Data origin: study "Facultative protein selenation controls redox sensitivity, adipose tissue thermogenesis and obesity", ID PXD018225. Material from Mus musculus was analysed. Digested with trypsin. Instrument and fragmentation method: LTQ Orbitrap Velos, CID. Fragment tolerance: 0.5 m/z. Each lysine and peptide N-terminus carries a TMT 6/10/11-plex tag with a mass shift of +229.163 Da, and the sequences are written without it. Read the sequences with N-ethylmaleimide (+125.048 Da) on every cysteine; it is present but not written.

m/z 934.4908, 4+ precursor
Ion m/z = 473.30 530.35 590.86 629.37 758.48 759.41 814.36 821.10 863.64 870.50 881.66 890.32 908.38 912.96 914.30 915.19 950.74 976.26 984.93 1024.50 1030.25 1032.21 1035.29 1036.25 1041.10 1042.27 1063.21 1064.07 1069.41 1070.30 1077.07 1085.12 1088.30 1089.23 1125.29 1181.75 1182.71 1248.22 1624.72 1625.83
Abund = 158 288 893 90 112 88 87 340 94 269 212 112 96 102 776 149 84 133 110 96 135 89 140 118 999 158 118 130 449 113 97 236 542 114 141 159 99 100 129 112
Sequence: ASLKEDSTQEDVTSMPALENAATEEVGPK (fairly confident, 90%)
Mods: only the fixed ones
Theoretical neutral mass: 3733.9177 Da
Error: +4.4 ppm
Bond coverage: 8 of 28
Taxon: Mus musculus
Neutral mass: 3733.934 Da
Order taken from the database: A1-V12, T13-M15, P16-A17, E19-E24, P28-K29
Annotated peaks:
mz,ion
1041.10,b15(2+)
530.35,y3
870.50,y6-NH3
881.66,b12(2+)
1181.75,b18(2+)
473.30,y2
1125.29,b17(2+)
758.48,y5
629.37,y4
1032.21,b15-H2O(2+)